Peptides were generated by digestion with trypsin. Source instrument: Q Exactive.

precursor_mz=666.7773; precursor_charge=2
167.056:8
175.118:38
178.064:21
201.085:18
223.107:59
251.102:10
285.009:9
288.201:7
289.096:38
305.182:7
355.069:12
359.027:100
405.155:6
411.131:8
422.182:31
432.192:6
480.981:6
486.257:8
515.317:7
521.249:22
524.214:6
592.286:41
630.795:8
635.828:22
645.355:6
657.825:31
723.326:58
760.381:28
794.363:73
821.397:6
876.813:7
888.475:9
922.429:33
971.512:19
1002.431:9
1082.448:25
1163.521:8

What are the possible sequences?
SYC(cam)QAMAVSC(cam)R (prob. 0.99)

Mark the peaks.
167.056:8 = unknown
175.118:38 = y1
178.064:21 = unknown
201.085:18 = unknown
223.107:59 = a2
251.102:10 = b2
285.009:9 = unknown
288.201:7 = unknown
289.096:38 = int(C(cam)Q)
305.182:7 = unknown
355.069:12 = unknown
359.027:100 = unknown
405.155:6 = y3-NH3
411.131:8 = b3
422.182:31 = y3
432.192:6 = unknown
480.981:6 = unknown
486.257:8 = unknown
515.317:7 = unknown
521.249:22 = y4
524.214:6 = unknown
592.286:41 = y5
630.795:8 = unknown
635.828:22 = unknown
645.355:6 = unknown
657.825:31 = unknown
723.326:58 = y6
760.381:28 = unknown
794.363:73 = y7
821.397:6 = unknown
876.813:7 = unknown
888.475:9 = unknown
922.429:33 = y8
971.512:19 = unknown
1002.431:9 = unknown
1082.448:25 = y9
1163.521:8 = unknown